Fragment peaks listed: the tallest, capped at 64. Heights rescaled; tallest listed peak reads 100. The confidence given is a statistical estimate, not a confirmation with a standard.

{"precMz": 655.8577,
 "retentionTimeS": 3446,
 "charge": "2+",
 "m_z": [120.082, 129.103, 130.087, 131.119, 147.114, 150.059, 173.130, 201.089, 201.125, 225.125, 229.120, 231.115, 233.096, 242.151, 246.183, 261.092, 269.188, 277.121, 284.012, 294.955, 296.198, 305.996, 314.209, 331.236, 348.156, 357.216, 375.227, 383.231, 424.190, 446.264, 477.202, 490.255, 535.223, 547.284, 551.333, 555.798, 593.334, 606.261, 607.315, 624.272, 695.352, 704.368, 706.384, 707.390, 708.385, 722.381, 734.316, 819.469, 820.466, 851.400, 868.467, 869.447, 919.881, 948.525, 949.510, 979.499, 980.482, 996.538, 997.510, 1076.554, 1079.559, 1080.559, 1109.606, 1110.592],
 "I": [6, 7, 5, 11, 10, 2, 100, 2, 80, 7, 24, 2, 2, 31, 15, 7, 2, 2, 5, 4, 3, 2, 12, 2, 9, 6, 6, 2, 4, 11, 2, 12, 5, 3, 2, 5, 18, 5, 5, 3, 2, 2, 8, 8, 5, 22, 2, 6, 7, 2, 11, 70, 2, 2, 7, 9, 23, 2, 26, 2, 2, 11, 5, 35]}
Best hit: SILQFQ[Deamidated]FAEVK (very strong)
Formula: C62H95N13O18; Theoretical neutral mass: 1309.6918 Da; Error: +6.9 ppm; Cleavages seen: 9 of 10; Protein's organism: Homo sapiens; Order not fixed by the main ion series: S1-I2
Labelled peaks: 120.082 immonium F | 129.103 y1-H2O | 130.087 y1-NH3 | 147.114 y1 | 173.130 a2 | 201.089 int AE | 201.125 b2 | 229.120 int EV | 242.151 int LQ | 246.183 y2 | 277.121 int FQ[Deamidated] | 296.198 b3-H2O | 314.209 b3 | 348.156 int Q[Deamidated]FA | 357.216 y3-H2O | 375.227 y3 | 424.190 int FQ[Deamidated]F | 446.264 y4 | 477.202 int Q[Deamidated]FAE | 490.255 y8-H2O++ | 547.284 y9-NH3++ | 555.798 y9++ | 593.334 y5 | 704.368 y6-H2O | 722.381 y6 | 869.447 y7 | 979.499 y8-H2O | 980.482 y8-NH3 | 997.510 y8 | 1110.592 y9

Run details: Organism of origin: Homo sapiens. Peptides were fragmented with HCD.